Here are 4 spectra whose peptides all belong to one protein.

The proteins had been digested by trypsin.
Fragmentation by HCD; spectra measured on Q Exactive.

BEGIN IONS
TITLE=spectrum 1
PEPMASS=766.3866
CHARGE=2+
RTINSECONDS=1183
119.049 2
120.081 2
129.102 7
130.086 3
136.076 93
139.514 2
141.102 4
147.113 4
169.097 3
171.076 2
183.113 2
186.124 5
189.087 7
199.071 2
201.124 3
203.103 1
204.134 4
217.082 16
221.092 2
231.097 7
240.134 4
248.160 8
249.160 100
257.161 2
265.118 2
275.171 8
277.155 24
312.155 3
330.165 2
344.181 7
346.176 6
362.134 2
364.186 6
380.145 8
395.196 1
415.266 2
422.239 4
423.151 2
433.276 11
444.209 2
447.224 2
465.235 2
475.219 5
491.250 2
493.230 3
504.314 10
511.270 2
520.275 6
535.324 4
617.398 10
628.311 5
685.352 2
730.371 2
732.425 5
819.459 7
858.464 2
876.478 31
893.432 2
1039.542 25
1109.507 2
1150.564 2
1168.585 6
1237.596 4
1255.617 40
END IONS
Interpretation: YISEYGSDLAK[Carbamidomethyl]TK - good, 90%
Assigned peaks: 147.113: y1 | 248.160: y2 | 433.276: y3 | 504.314: y4 | 617.398: y5 | 732.425: y6 | 819.459: y7 | 876.478: y8 | 1039.542: y9 | 520.275: y9^2+ | 1168.585: y10 | 1255.617: y11 | 628.311: y11^2+ | 277.155: b2 | 364.186: b3 | 493.230: b4 | 129.102: y1-18 | 130.086: y1-17 | 415.266: y3-18 | 858.464: y8-18 | 511.270: y9-18^2+ | 1150.564: y10-18 | 1237.596: y11-18 | 346.176: b3-18 | 475.219: b4-18 | 249.160: a2 | 465.235: a4 | 183.113: internal IS-18 | 189.087: internal SE-28 | 199.071: internal SE-18 | 201.124: internal IS | 217.082: internal SE | 221.092: internal YG | 257.161: internal AK[Carbamidomethyl] | 312.155: internal ISE-18 | 330.165: internal ISE | 362.134: internal SEY-18 | 380.145: internal SEY | 423.151: internal YGSD | 136.076: Imm-Y

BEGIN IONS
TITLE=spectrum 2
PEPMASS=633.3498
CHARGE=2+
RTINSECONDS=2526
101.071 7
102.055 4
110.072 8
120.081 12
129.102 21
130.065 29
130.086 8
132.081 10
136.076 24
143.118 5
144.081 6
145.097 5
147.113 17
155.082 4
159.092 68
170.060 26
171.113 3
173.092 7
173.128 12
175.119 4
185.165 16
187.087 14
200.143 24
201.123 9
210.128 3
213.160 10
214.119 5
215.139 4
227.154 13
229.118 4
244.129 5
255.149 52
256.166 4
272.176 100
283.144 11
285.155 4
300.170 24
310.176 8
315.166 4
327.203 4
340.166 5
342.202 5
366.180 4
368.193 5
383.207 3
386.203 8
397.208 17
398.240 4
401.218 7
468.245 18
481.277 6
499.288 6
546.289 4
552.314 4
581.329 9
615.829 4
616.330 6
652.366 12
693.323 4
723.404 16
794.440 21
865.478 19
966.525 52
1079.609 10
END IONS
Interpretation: WLTAAAALASYK - firm, 99%
Assigned peaks: 147.113: y1 | 310.176: y2 | 397.208: y3 | 468.245: y4 | 581.329: y5 | 652.366: y6 | 723.404: y7 | 794.440: y8 | 865.478: y9 | 966.525: y10 | 1079.609: y11 | 300.170: b2 | 401.218: b3 | 129.102: y1-18 | 130.086: y1-17 | 383.207: b3-18 | 272.176: a2 | 145.097: internal TA-28 | 155.082: internal TA-18 | 173.092: internal TA | 214.119: internal AAA | 215.139: internal LT | 244.129: internal TAA | 256.166: internal AAL | 285.155: internal AAAA | 315.166: internal TAAA | 327.203: internal AAAL | 136.076: Imm-Y | 159.092: Imm-W

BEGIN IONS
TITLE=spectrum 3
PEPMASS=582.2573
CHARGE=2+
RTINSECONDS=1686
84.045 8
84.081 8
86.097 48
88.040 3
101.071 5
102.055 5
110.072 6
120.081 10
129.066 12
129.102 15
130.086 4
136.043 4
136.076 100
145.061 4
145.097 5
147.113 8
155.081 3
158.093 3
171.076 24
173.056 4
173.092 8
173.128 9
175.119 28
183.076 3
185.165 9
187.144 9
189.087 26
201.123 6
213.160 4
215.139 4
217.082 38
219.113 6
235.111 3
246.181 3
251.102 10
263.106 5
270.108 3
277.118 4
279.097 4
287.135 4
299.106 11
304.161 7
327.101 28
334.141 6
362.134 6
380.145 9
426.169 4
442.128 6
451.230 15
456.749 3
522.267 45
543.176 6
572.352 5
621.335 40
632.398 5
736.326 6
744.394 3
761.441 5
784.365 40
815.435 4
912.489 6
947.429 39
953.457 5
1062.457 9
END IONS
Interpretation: TDYM[Dioxidation]VAFER - good, 90%
Assigned peaks: 175.119: y1 | 304.161: y2 | 451.230: y3 | 522.267: y4 | 621.335: y5 | 784.365: y6 | 947.429: y7 | 1062.457: y8 | 217.082: b2 | 380.145: b3 | 543.176: b4 | 158.093: y1-17 | 287.135: y2-17 | 362.134: b3-18 | 189.087: a2 | 219.113: internal AF | 235.111: internal M[Dioxidation]V-28 | 251.102: internal DY-28 | 263.106: internal M[Dioxidation]V | 277.118: internal FE | 279.097: internal DY | 299.106: internal YM[Dioxidation]-28 | 327.101: internal YM[Dioxidation] | 334.141: internal M[Dioxidation]VA | 426.169: internal YM[Dioxidation]V | 442.128: internal DYM[Dioxidation] | 84.045: Imm-E-18 | 88.040: Imm-D | 102.055: Imm-E | 120.081: Imm-F | 136.076: Imm-Y

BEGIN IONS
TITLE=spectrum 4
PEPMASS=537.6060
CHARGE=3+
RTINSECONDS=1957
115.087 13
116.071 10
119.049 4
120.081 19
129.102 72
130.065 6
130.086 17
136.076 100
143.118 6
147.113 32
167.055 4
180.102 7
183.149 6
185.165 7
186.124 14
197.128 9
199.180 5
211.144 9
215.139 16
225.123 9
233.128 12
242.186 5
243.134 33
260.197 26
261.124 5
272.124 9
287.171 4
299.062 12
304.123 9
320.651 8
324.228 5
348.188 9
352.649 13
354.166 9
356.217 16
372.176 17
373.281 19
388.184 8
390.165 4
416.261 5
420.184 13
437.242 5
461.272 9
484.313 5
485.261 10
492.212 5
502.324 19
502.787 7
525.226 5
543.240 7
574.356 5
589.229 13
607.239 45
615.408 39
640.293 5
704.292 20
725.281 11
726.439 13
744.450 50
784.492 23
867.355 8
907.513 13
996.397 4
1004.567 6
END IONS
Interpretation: M[Oxidation]SKEDPYELELLK - firm, 99%
Assigned peaks: 147.113: y1 | 260.197: y2 | 373.281: y3 | 502.324: y4 | 615.408: y5 | 744.450: y6 | 907.513: y7 | 1004.567: y8 | 502.787: y8^2+ | 492.212: b4 | 607.239: b5 | 304.123: b5^2+ | 704.292: b6 | 352.649: b6^2+ | 867.355: b7 | 996.397: b8 | 129.102: y1-18 | 130.086: y1-17 | 242.186: y2-18 | 484.313: y4-18 | 726.439: y6-18 | 543.240: b5-64 | 589.229: b5-18 | 640.293: b6-64 | 215.139: internal EL-28 | 225.123: internal EL-18 | 233.128: internal PY-28 | 243.134: internal EL | 261.124: internal PY | 354.166: internal ELE-18 | 356.217: internal LEL | 372.176: internal ELE | 390.165: internal PYE | 485.261: internal ELEL | 136.076: Imm-Y

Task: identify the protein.
Pyrophosphate--fructose 6-phosphate 1-phosphotransferase (pfp, A3DCA6, Acetivibrio thermocellus).

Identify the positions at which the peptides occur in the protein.
MSKEDPYELELLK (58-70), WLTAAAALASYK (195-206), YISEYGSDLAKTK (254-266), TDYMVAFER (333-341).

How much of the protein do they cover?
Out of 415 residues, 47; that is 11%.